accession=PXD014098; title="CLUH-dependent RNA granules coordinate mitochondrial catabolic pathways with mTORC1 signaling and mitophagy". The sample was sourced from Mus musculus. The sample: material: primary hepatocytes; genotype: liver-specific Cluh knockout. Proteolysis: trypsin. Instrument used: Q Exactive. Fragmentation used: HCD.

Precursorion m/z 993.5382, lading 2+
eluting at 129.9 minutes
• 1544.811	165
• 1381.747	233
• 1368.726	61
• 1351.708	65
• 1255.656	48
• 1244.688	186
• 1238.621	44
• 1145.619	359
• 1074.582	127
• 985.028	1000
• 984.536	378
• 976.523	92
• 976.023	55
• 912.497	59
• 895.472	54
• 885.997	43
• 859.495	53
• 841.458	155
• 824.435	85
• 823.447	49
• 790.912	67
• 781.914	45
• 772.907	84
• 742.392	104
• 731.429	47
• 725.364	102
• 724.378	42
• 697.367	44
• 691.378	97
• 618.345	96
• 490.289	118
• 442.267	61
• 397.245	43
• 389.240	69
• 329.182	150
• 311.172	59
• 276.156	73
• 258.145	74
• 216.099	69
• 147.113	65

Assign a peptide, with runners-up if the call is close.
QSLIYHVASQQIQTLEK
Confidence: 0.99

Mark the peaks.
y1: 147.113
b2: 216.099
y2-H2O: 258.145
y2: 276.156
b3-H2O: 311.172
b3: 329.182
y3: 389.240
b4: 442.267
y4: 490.289
y5: 618.345
y12++: 691.378
b6-H2O: 724.378
b6-NH3: 725.364
y6: 731.429
b6: 742.392
y13++: 772.907
b14-NH3++: 790.912
b7-H2O: 823.447
b7-NH3: 824.435
b7: 841.458
y7: 859.495
y15++: 885.997
b8-NH3: 895.472
b8: 912.497
parent-H2O++: 984.536
parent-NH3++: 985.028
y9: 1074.582
y10: 1145.619
b11-NH3: 1238.621
y11: 1244.688
b11: 1255.656
b12-NH3: 1351.708
b12: 1368.726
y12: 1381.747
y13: 1544.811

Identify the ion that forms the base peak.
The ion parent-NH3++ gives the peak at m/z 985.028; it corresponds to the whole peptide after loss of ammonia.